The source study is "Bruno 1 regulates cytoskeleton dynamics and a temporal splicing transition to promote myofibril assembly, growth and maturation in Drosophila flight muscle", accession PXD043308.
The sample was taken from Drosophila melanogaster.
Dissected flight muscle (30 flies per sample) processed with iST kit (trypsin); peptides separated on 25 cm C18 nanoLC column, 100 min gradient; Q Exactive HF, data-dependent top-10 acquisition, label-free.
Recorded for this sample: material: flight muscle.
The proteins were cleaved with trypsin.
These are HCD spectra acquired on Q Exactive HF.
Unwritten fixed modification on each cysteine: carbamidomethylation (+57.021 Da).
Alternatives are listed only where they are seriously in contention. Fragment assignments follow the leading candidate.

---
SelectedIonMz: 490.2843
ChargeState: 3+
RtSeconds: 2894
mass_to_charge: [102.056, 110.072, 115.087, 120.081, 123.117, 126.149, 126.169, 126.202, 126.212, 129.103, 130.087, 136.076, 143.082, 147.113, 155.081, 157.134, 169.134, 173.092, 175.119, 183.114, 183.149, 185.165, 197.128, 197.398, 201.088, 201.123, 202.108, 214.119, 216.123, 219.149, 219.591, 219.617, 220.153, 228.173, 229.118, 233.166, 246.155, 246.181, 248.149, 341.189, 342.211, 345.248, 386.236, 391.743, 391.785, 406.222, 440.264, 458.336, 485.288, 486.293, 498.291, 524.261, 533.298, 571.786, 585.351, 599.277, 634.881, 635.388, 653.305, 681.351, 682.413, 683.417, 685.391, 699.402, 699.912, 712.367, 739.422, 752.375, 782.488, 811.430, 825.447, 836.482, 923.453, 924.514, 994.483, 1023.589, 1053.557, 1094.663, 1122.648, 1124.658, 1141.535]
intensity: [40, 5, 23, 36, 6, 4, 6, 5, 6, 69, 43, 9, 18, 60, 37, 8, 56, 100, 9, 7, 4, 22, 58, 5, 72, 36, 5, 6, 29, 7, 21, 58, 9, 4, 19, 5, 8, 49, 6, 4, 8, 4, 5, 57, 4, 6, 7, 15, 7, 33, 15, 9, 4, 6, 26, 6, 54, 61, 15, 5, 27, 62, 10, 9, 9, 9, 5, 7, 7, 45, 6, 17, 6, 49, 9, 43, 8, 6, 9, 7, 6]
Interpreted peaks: 102.056 imm(E) | 129.103 y1-H2O | 130.087 y1-NH3 | 147.113 y1 | 173.092 a2 | 201.088 b2 | 228.173 y2-H2O | 246.181 y2 | 345.248 y3 | 386.236 y7²⁺ | 458.336 y4 | 585.351 y10²⁺ | 634.881 y11²⁺ | 635.388 y11²⁺ isotope | 681.351 b6-NH3 | 699.402 y12²⁺ | 994.483 b9-NH3
Top candidate: AEVIREPTDIVVK (confident)
Modified residues: none | Formula: C65H113N17O21 | Calculated mass: 1467.8297 Da | Mass error: +0.9 ppm | Bond coverage: 8 of 12 | Organism: Drosophila melanogaster | Stretches of unproven order: I4-E6, P7-D9